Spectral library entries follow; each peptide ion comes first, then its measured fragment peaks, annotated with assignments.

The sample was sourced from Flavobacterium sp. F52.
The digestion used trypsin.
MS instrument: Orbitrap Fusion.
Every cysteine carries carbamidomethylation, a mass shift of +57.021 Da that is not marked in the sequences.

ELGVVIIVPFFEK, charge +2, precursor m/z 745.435
BEGIN PEAKS
667.343=100.0 "y5"
879.495=77.5 "y7"
992.579=76.3 "y8"
1091.648=71.3 "y9"
766.412=52.5 "y6"
399.224=47.4 "b4"
498.290=37.7 "b5"
300.155=29.7 "b3"
371.228=25.4 "a4"
353.217=23.1
381.213=21.2 "b4-H2O"
611.375=19.5 "b6"
480.281=16.5 "b5-H2O"
499.302=10.5
1247.736=9.4 "y11"
521.238=8.5 "internal PFFE"
724.459=7.4 "b7"
470.297=6.7 "a5"
593.367=6.5 "b6-H2O"
369.253=6.0
243.134=5.9 "b2"
423.223=5.8 "y3"
282.148=5.7
254.149=5.6
225.126=5.0 "b2-H2O"
583.379=4.7 "a6"
354.199=4.6
452.291=4.6
215.142=4.5
482.329=4.3
512.303=3.8
736.927=3.7 "p-NH3(2+)"
570.291=3.4 "y4"
276.154=3.0 "y2"
823.524=2.8 "b8"
229.120=2.7
717.429=2.7
383.266=2.6
615.279=2.4
326.243=2.4 "internal VII"
567.360=2.3
268.162=2.2
736.354=2.2
1045.557=2.1
453.269=2.1
706.855=2.1
385.210=2.1
706.444=2.1 "b7-H2O"
731.331=2.0
631.298=2.0
872.417=2.0
707.377=2.0
1190.706=2.0 "y10"
341.250=2.0
385.256=2.0
581.401=1.9
696.491=1.9
467.281=1.9
711.449=1.9
425.308=1.8 "internal VVII"
455.286=1.8
566.349=1.8
738.398=1.8
690.418=1.8
END PEAKS
Match probability: 99%

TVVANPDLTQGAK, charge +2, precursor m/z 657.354
BEGIN PEAKS
829.438=100.0 "y8"
943.481=42.2 "y9"
1014.519=41.6 "y10"
1113.590=26.8 "y11"
300.193=17.3 "b3"
504.277=14.3 "y5"
617.359=11.7 "y6"
700.329=8.6
472.243=8.5 "y9(2+)"
1016.432=7.4
415.223=7.2 "y8(2+)"
285.156=6.3 "internal VAN"
485.271=6.2 "b5"
371.229=6.2 "b4"
368.191=5.2
386.204=5.2 "y4-NH3"
649.835=5.0
440.254=4.6
812.429=4.5
557.802=4.1
1025.487=4.1
467.260=3.9 "b5-H2O"
1145.484=3.8
553.258=3.7
733.392=3.7
954.452=3.7
732.393=3.4 "y7"
683.334=3.3
811.429=3.1 "y8-H2O"
872.374=3.1
648.823=3.0
457.272=3.0 "a5"
609.257=3.0
660.307=3.0
369.180=2.9
997.496=2.9 "y10-NH3"
468.242=2.7 "b5-NH3"
649.800=2.7
555.231=2.7
873.395=2.6
926.458=2.5 "y9-NH3"
455.218=2.5
871.411=2.5
201.126=2.4 "b2"
731.343=2.4
268.093=2.3
648.322=2.3
557.294=2.2 "y11(2+)"
636.820=2.2
463.732=2.1 "y9-NH3(2+)"
797.386=2.1
599.747=2.1
603.275=2.1
312.122=2.0
369.175=2.0
987.452=2.0
491.257=2.0
659.383=2.0
606.826=2.0 "y12(2+)"
650.314=2.0
603.308=2.0
699.342=1.9
581.283=1.9
324.190=1.8
END PEAKS
Match probability: 99%

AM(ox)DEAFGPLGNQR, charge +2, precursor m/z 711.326
BEGIN PEAKS
741.398=100.0 "y7"
888.465=53.8 "y8"
684.377=50.0 "y6"
959.504=29.0 "y9"
534.184=24.5 "b5"
681.250=19.0 "b6"
474.240=16.9 "y4"
463.149=16.8 "b4"
679.830=11.5 "p-CH4SO(2+) 13C"
679.326=9.7 "p-CH4SO(2+)"
703.316=9.7
1203.571=8.7 "y11"
435.152=8.4 "a4"
334.107=8.3 "b3"
653.259=7.8 "a6"
738.277=7.4 "b7"
516.175=6.6 "b5-H2O"
617.258=6.0 "b6-CH4SO"
702.821=5.1 "p-H2O(2+) 13C"
680.321=4.8
663.238=4.6 "b6-H2O"
470.187=4.6 "b5-CH4SO"
506.192=4.3 "a5"
702.318=4.1 "p-H2O(2+)"
667.353=3.8 "y6-NH3"
961.498=3.8
316.113=3.7 "internal DEA"
670.822=3.6
580.274=3.6
382.122=3.4
610.210=3.4
694.302=3.4
392.113=3.2 "internal M(ox)DE"
636.235=3.2
724.382=3.2
671.314=3.2
1088.550=3.2 "y10"
948.408=3.1 "b9"
565.193=3.0
670.320=2.8
698.327=2.8
336.112=2.7
473.142=2.7
489.161=2.7
811.422=2.6
588.329=2.5
591.221=2.5
940.460=2.3
612.195=2.2
602.241=2.2
582.226=2.2
699.106=2.2
417.216=2.1 "y3"
667.243=2.1
445.138=2.1 "b4-H2O"
399.149=2.0 "b4-CH4SO"
463.185=2.0
303.175=2.0 "y2"
680.775=2.0
941.452=2.0
290.147=1.9
665.308=1.9
668.797=1.9
890.451=1.9
END PEAKS
Match probability: 99%

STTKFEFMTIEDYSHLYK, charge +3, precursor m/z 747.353
BEGIN PEAKS
841.407=100.0 "b7"
925.438=94.7 "y7"
1054.485=66.2 "y8"
972.447=58.3 "b8"
694.336=41.8 "b6"
1073.488=34.5 "b9"
528.247=34.0 "b9-H2O(2+)"
647.349=31.7 "y5"
1167.573=31.4 "y9"
745.319=26.0
690.800=22.9
527.742=20.2 "y8(2+)"
810.411=19.9 "y6"
813.413=19.5 "a7"
634.815=18.5 "y10(2+)"
560.226=18.3
566.303=17.5
633.752=16.3
690.294=15.2
519.241=15.0 "y8-NH3(2+)"
741.349=13.8 "p-H2O(3+)"
550.734=13.7
617.271=13.7
738.845=13.4
960.418=13.4
537.247=13.3 "b9(2+)"
486.724=13.2 "b8(2+)"
738.348=13.2
584.282=12.6 "y9(2+)"
668.294=12.6
733.244=12.6
735.680=12.1
491.722=12.0
533.263=12.0
1269.615=11.7
648.341=11.6
233.169=11.4
418.227=11.4 "b4"
909.524=11.4
700.847=11.2
565.297=11.1 "b5"
545.793=10.9
908.382=10.9
795.365=10.8
909.398=10.6 "b15(2+)"
1119.442=10.5
551.248=10.4
725.334=10.4
590.822=10.3
518.746=10.0 "y8-H2O(2+)"
611.243=10.0
700.328=10.0 "y11(2+)"
732.299=9.8
482.230=9.7
955.441=9.6
603.732=9.4
760.298=9.2
666.338=8.9 "a6"
1058.485=8.9
473.222=8.8
566.779=8.8
589.270=8.8
632.238=8.8
784.380=8.8
END PEAKS
Match probability: 99%